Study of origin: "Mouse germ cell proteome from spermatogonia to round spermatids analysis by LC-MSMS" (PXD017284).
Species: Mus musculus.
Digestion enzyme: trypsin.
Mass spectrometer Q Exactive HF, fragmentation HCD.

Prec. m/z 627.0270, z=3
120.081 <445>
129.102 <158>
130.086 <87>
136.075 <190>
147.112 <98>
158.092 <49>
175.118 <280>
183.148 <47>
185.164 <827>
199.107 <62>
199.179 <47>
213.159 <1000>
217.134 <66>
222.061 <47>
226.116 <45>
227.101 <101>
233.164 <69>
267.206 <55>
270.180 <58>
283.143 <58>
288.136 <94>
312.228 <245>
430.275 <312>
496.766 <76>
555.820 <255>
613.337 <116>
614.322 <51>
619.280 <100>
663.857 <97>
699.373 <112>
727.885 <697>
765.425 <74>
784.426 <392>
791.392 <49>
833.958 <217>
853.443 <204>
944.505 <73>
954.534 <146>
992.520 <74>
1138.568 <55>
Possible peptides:
- VLVLGATN(deam)RPQALDAALR [99%]
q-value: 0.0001; Organism: Mus musculus; Order not fixed by the main ion series: V1-L2, P10-D14, A15-L17
Peak identities:
m/z 175.12: y1
m/z 430.28: y4
m/z 954.53: y9
m/z 555.82: y10(2+)
m/z 613.34: y11(2+)
m/z 663.86: y12(2+)
m/z 699.37: y13(2+)
m/z 727.89: y14(2+)
m/z 784.43: y15(2+)
m/z 833.96: y16(2+)
m/z 213.16: b2
m/z 312.23: b3
m/z 158.09: y1-NH3
m/z 185.16: a2
m/z 226.12: internal PQ
m/z 270.18: internal VLG